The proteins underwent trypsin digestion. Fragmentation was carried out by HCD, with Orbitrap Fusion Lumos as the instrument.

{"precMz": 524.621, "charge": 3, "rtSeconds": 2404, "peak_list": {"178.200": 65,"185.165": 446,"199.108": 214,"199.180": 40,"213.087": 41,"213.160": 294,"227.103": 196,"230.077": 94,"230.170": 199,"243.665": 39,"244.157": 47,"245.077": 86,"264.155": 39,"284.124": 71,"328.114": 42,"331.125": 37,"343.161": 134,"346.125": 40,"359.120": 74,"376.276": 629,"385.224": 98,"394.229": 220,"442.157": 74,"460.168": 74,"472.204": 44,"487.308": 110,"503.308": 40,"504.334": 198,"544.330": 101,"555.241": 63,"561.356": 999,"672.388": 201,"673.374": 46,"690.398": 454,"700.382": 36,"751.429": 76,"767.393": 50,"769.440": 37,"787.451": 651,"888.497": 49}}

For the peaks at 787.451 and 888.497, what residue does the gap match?
The observed gap, 101.046, agrees with the residue mass of threonine (T), 101.048.

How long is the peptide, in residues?
It contains 13 residues.

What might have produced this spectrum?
{"VLIGGDETPEGQK[TMT6plex]": 0.99}

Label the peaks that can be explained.
185.165 is a2; 199.108 is internal TP; 213.160 is b2; 227.103 is internal PE; 230.077 is internal GGD; 230.170 is whole tag; 244.157 is y2-NH3++; 245.077 is internal DE; 284.124 is internal PEG; 328.114 is internal DET-H2O; 343.161 is internal IGGD; 346.125 is internal DET; 359.120 is internal GGDE; 376.276 is y1; 385.224 is y5-H2O++; 394.229 is y5++; 487.308 is y2-NH3; 504.334 is y2; 544.330 is y3-NH3; 561.356 is y3; 672.388 is y4-H2O; 673.374 is y4-NH3; 690.398 is y4; 767.393 is b8-H2O; 769.440 is y5-H2O; 787.451 is y5; 888.497 is y6

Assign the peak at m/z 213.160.
Ion b2 is the peak at m/z 213.160: the first 2 residues (VL), charge 1+.

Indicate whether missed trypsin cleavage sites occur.
No site was missed.

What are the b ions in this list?
b2.

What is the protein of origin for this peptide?
UDP-glucose 6-dehydrogenase (Ugdh, O70475), residues 178 to 190.